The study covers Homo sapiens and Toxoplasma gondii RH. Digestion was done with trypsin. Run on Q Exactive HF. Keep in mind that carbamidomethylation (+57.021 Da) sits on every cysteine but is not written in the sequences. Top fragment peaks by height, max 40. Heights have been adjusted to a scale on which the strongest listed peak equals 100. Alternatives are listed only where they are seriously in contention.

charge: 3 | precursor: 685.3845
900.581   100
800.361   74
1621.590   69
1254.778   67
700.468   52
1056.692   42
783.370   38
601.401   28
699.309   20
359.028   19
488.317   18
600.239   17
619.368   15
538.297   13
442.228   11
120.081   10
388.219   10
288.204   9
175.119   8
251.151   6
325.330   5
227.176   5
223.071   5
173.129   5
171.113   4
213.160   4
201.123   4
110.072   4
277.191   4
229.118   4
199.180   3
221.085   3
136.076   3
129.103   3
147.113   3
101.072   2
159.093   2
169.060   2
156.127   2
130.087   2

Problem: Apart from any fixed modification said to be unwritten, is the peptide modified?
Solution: Yes, the following: oxidation on M5.

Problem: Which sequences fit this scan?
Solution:
* HLSDM[+15.9949]VTPTGVSIVLSLLR (prob. 0.99)

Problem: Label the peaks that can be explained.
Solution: 110.072 H immonium, 173.129 int(LS-CO), 175.119 y1, 199.180 int(LL-CO), 201.123 int(LS), 213.160 int(IV), 227.176 int(LL), 251.151 b2, 288.204 y2, 442.228 int(PTGVS), 488.317 y4, 600.239 b5, 601.401 y5, 619.368 y12-NH3^2, 699.309 b6, 700.468 y6, 800.361 b7, 900.581 y8, 1056.692 y10, 1254.778 y12

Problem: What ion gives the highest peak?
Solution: At m/z 900.581 the ion is y8, which denotes the last 8 residues (SIVLSLLR), charge 1+.

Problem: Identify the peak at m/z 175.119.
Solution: m/z 175.119 is labelled y1, which refers to the last residue (R), charge 1+.